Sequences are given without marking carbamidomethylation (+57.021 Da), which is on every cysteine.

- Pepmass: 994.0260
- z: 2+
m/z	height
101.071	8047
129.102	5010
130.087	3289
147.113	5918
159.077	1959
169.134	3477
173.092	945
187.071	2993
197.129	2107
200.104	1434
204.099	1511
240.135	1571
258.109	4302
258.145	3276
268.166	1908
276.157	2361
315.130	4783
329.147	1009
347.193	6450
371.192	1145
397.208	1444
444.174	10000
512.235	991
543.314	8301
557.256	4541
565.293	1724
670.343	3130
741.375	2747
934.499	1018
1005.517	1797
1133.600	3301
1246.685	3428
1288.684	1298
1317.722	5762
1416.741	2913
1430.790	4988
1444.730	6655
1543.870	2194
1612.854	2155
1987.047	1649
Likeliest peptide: unidentified

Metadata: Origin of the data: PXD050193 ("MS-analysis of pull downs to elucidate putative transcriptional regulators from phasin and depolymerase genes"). This one is from Cupriavidus necator H16. Recorded for this sample: strain: Re2058/pCB113 (derived from H16); material: promoter pull-down eluate from crude protein extract; medium: mineral salts medium with canola oil and urea; treatment: promoter DNA pull-down. Proteolysis was carried out with trypsin. Acquisition instrument: Q Exactive HF. Note that fragments of known charge are reported as if singly charged.